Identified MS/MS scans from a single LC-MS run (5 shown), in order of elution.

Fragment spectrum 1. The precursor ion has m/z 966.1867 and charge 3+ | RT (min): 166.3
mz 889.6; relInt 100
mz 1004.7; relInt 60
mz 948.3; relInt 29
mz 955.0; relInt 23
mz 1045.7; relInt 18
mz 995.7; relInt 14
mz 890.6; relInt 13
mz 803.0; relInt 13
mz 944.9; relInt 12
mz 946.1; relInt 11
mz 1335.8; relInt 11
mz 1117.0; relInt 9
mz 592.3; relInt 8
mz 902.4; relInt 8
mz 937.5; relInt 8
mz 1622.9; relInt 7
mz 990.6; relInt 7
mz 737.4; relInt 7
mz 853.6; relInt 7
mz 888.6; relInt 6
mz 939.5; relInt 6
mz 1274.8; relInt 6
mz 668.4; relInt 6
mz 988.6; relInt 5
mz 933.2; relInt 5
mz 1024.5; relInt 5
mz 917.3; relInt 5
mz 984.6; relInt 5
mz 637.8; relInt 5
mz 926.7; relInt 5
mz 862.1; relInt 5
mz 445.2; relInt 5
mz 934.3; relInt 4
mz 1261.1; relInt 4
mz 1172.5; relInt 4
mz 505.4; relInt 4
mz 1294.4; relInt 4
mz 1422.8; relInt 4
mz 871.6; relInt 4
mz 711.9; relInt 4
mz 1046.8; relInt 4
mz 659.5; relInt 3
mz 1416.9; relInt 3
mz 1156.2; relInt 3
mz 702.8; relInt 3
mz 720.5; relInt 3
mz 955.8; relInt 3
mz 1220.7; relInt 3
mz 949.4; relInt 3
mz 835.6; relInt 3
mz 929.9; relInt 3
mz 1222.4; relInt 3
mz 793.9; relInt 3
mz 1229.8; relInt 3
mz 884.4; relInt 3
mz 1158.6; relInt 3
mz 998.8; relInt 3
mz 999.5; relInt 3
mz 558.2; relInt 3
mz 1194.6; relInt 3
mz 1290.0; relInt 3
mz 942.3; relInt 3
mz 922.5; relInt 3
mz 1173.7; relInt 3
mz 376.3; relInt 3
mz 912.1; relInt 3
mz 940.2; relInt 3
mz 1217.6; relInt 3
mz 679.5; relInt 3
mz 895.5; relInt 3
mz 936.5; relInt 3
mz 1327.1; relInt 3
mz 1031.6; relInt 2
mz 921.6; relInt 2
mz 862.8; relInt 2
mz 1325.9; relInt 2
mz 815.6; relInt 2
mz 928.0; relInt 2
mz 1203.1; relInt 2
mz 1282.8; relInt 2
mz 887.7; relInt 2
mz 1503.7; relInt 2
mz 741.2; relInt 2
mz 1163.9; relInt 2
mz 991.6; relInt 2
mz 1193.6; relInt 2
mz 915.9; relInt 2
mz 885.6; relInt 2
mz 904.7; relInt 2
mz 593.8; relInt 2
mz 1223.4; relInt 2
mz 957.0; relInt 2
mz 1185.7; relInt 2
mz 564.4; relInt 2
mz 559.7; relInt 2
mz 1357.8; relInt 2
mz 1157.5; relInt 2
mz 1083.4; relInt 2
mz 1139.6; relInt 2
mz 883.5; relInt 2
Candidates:
* [TMT6plex]-QFSPTM[Oxidation]SPTLSSITQGVPLDTSK[TMT6plex] (secure, 99%)
Chemical formula: C121[13C]8H212N28[15N]2O42S | Bonds covered: 13 of 22 | Observed mass: 2895.538 Da
Fragment assignments: 376.3 [y1]; 505.4 [b2]; 592.3 [b3]; 679.5 [y4]; 803.0 [b13-H2O++]; 871.6 [y6-H2O]; 888.6 [y15++]; 889.6 [y6]; 890.6 [y6 13C]; 937.5 [b6]; 955.0 [b16++]; 988.6 [y7]; 995.7 [b17-H2O++]; 1004.7 [b17++]; 1024.5 [b7]; 1045.7 [y8]; 1046.8 [y8 13C]; 1274.8 [y10]; 1335.8 [b10]; 1422.8 [b11]; 1622.9 [b13]

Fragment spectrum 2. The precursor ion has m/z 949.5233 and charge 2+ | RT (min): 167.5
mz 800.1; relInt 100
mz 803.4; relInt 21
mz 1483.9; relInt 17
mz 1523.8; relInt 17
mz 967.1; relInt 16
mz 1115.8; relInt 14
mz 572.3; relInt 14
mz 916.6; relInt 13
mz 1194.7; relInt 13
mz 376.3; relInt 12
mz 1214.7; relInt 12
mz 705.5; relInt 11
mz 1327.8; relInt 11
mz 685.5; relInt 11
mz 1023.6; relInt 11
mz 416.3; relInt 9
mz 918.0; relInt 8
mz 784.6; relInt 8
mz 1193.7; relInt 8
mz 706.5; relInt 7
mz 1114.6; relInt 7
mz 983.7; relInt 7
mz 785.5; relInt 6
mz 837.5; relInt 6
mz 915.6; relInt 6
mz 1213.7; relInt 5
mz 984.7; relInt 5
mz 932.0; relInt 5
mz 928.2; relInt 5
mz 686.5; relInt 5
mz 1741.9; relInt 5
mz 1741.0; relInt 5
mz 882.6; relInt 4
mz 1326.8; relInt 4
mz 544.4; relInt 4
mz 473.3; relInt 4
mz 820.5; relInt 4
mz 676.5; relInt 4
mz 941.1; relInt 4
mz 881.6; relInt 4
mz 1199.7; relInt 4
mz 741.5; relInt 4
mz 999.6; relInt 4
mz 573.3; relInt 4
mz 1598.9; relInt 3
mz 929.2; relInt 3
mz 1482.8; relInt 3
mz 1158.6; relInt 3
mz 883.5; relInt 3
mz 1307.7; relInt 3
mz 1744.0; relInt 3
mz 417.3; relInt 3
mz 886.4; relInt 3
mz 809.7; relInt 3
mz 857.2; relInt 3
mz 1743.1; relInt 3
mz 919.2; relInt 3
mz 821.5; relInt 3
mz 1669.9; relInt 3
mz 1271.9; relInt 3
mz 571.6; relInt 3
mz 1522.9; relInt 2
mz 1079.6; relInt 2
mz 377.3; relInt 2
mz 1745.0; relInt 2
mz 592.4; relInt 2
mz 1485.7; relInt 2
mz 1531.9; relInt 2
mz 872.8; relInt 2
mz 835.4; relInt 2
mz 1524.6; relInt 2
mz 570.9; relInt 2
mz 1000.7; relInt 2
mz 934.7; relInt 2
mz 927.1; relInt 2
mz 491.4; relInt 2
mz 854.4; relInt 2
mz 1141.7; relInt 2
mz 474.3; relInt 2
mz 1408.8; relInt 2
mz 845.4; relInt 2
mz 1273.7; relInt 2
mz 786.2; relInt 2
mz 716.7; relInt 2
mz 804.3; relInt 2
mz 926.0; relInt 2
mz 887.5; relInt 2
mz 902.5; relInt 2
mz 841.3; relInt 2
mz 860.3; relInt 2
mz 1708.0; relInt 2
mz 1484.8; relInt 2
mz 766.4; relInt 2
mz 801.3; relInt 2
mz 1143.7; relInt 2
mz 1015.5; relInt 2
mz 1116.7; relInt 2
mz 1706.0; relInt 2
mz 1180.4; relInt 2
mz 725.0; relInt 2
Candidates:
* [TMT6plex]-ADGVIVMYDLTDK[TMT6plex] (secure, 99%)
Chemical formula: C79[13C]8H142N16[15N]2O26S | Bonds covered: 11 of 12 | Observed mass: 1897.032 Da
Fragment assignments: 376.3 [y1]; 377.3 [y1 13C]; 416.3 [b2]; 417.3 [b2 13C]; 473.3 [b3]; 491.4 [y2]; 544.4 [a4]; 572.3 [b4]; 573.3 [b4 13C]; 592.4 [y3]; 685.5 [b5]; 686.5 [b5 13C]; 705.5 [y4]; 784.6 [b6]; 803.4 [y5-NH3]; 804.3 [y5-NH3 13C]; 820.5 [y5]; 821.5 [y5 13C]; 915.6 [b7]; 983.7 [y6]; 984.7 [y6 13C]; 1114.6 [y7]; 1193.7 [b9]; 1213.7 [y8]; 1326.8 [y9]; 1482.8 [y11]; 1522.9 [b12]

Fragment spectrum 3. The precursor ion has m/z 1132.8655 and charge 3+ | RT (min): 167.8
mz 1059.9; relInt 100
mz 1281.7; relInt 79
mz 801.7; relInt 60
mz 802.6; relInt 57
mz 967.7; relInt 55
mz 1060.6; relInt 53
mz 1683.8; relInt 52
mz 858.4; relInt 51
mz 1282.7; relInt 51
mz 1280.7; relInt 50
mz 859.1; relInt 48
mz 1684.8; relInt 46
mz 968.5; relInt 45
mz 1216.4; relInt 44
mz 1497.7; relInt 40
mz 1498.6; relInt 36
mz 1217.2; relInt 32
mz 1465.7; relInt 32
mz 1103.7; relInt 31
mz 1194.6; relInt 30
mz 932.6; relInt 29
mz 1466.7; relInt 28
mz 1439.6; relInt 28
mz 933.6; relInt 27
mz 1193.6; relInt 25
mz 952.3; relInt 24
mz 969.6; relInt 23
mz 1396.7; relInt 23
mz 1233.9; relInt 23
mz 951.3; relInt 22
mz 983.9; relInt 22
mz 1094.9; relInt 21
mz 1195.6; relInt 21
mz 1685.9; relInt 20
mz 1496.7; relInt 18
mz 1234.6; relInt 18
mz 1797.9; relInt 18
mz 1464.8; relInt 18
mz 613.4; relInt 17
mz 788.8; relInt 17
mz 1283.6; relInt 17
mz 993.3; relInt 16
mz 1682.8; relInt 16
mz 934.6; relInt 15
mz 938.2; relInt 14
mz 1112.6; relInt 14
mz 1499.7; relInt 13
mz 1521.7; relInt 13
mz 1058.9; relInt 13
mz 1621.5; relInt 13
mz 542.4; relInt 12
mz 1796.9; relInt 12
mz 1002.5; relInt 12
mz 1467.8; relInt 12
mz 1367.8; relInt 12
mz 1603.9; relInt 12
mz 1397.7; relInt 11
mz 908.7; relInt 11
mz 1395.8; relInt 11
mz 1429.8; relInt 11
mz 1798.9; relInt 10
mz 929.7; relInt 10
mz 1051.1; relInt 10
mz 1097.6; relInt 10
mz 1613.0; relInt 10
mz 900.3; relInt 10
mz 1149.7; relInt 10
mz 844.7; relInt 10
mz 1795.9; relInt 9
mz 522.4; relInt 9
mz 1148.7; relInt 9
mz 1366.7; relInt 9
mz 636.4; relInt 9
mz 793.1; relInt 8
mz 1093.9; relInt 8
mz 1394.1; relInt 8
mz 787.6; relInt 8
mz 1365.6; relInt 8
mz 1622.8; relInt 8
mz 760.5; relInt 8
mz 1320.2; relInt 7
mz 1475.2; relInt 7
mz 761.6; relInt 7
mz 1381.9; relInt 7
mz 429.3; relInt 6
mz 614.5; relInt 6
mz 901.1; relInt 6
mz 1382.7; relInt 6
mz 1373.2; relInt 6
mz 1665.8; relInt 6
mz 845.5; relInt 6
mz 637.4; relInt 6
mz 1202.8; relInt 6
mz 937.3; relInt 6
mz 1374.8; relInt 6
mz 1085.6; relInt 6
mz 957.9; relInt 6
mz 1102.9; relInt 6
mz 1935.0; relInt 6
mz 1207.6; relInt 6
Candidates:
* [TMT6plex]-QALAFGDSEGC[Carbamidomethyl]VHLWTDSPEPSFNPYSR (secure, 99%)
Chemical formula: C148[13C]4H219N38[15N]O48S | Bonds covered: 17 of 27 | Observed mass: 3395.575 Da
Fragment assignments: 429.3 [b2]; 522.4 [y4]; 542.4 [b3]; 613.4 [b4]; 614.5 [b4 13C]; 636.4 [y5]; 760.5 [b5]; 801.7 [b13++]; 858.4 [b14++]; 932.6 [b7]; 951.3 [b15++]; 957.9 [y16-H2O++]; 967.7 [y8]; 1002.5 [b8-NH3]; 1058.9 [b17++]; 1102.9 [b18++]; 1148.7 [b9]; 1193.6 [y10]; 1280.7 [y11]; 1365.6 [b11]; 1395.8 [y12]; 1464.8 [b12]; 1496.7 [y13]; 1665.8 [y14-NH3]; 1682.8 [y14]; 1795.9 [y15]; 1796.9 [y15 13C]

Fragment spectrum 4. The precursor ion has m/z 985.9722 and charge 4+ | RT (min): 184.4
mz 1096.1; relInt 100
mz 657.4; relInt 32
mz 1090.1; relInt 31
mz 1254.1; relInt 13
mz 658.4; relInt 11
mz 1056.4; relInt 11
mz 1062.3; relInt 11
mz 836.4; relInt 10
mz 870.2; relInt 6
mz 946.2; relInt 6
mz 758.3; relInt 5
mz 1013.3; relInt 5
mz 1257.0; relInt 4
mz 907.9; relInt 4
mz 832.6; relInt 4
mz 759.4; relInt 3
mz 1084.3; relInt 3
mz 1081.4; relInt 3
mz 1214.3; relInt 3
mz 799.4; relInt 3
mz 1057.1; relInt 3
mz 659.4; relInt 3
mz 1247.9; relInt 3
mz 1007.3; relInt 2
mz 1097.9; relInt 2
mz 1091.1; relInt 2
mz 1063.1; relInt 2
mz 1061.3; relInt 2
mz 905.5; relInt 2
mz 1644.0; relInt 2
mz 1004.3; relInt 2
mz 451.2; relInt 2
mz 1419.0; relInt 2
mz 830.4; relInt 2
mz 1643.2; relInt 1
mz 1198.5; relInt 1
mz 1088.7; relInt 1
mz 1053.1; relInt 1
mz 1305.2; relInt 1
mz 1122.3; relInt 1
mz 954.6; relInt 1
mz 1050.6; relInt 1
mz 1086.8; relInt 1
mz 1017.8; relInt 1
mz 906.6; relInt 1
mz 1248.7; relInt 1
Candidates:
* [TMT6plex]-MSFSSNLNHYGMTHVASVSDVLLDNSFTPPC[Carbamidomethyl]QR (probable, 90%)
Chemical formula: C167[13C]4H263N46[15N]O54S3 | Bonds covered: 2 of 32 | Observed mass: 3939.860 Da
Fragment assignments: 657.4 [y5]; 658.4 [y5 13C]; 758.3 [y6]; 759.4 [y6 13C]; 1062.3 [b27+++]

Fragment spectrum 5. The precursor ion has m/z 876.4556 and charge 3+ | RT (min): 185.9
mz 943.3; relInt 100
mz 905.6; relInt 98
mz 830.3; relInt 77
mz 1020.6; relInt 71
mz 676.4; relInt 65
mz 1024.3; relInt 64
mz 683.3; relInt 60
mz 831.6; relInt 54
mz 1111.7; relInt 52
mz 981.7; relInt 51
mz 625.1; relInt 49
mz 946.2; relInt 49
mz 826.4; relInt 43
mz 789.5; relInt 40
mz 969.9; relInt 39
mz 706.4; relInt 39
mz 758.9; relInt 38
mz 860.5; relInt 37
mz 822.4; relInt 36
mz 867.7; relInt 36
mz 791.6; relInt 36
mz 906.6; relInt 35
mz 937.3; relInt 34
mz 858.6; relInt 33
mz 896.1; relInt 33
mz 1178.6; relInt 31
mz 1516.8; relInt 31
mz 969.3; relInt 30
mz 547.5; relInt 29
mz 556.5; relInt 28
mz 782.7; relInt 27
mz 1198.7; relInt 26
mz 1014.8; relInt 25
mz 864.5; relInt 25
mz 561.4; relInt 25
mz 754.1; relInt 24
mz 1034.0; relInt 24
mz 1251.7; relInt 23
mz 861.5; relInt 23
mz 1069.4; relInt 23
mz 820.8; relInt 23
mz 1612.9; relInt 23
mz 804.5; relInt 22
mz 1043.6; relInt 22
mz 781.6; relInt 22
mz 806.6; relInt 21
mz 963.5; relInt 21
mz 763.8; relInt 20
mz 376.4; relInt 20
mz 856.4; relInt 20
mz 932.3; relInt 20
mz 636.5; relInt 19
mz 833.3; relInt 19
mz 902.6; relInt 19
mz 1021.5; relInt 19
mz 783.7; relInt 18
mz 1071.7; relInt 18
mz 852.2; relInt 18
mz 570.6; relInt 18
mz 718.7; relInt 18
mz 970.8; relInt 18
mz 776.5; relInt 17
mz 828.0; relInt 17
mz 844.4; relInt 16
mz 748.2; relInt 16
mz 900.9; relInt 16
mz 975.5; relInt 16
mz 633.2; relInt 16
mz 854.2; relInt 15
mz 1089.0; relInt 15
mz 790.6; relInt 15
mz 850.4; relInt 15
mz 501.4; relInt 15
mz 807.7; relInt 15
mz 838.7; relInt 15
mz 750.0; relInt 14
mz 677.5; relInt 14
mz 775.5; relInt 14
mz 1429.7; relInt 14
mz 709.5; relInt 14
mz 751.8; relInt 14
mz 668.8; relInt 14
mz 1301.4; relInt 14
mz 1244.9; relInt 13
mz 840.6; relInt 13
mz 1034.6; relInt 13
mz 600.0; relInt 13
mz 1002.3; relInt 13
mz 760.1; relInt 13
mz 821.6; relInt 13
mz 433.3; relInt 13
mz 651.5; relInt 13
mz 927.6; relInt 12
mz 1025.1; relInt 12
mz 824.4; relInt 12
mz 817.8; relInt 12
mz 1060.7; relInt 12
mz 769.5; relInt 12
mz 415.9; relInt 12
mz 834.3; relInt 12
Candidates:
* [TMT6plex]-VYWEVGGPPGSASPSTPAC[Carbamidomethyl]LLPR (probable, 90%)
Chemical formula: C116[13C]4H184N29[15N]O34S | Bonds covered: 8 of 22 | Observed mass: 2626.345 Da
Fragment assignments: 556.5 [y10++]; 600.0 [y11++]; 706.4 [b12-H2O++]; 758.9 [b13++]; 789.5 [b4-H2O]; 790.6 [b4-H2O 13C]; 804.5 [y16++]; 826.4 [y7]; 833.3 [y17++]; 927.6 [y8]; 963.5 [b6]; 975.5 [y20++]; 1020.6 [b7]; 1021.5 [b7 13C]; 1111.7 [y10]; 1178.6 [b21++]; 1198.7 [y11]; 1429.7 [b12]; 1516.8 [b13]

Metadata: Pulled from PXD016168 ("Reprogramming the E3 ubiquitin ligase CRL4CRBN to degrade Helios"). The origin of the sample is Homo sapiens. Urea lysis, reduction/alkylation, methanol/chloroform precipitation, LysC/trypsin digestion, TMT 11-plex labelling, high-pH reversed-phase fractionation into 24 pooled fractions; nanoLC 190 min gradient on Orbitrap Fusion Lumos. Experimental condition: run type: fraction series; strain: Jurkat; material: cells; health: T-cell acute lymphoblastic leukemia cell line; time: 4 hours; tmt channels: vehicle (DMSO) x3, ALV1 1 µM, ALV2 1 µM; fraction: 8. Proteolysis was carried out with trypsin. Instrument used: Orbitrap Fusion Lumos. Fragmentation used: CID. Fragment masses are of low resolution, good to about 0.5 m/z.